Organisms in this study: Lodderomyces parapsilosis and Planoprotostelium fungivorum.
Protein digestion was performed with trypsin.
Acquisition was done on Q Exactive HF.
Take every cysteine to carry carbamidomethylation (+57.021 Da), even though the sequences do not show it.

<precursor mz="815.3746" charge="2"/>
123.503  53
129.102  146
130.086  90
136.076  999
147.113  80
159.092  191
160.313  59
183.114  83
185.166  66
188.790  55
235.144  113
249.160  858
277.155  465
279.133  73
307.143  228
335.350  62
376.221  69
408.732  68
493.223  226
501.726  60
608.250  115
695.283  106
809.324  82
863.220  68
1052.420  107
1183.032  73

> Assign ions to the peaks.
* 147.113 = y1
* 307.143 = y2
* 493.223 = y3
* 608.250 = y4
* 695.283 = y5
* 809.324 = y6
* 1052.420 = y8
* 277.155 = b2
* 376.221 = b3
* 129.102 = y1-18
* 130.086 = y1-17
* 249.160 = a2
* 136.076 = immonium Y
* 159.092 = immonium W

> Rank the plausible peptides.
  LYVTTGWNSDWCK, confident

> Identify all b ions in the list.
b2 and b3.

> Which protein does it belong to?
Temptin Cys/Cys disulfide domain-containing protein (PROFUN_01554, A0A2P6NTJ9, Planoprotostelium fungivorum), residues 117 to 129; it is shared, with other genes numbering 1.

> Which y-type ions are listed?
y1, y2, y3, y4, y5, y6 and y8.

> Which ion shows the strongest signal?
m/z 136.076, ion immonium Y, the immonium ion of tyrosine.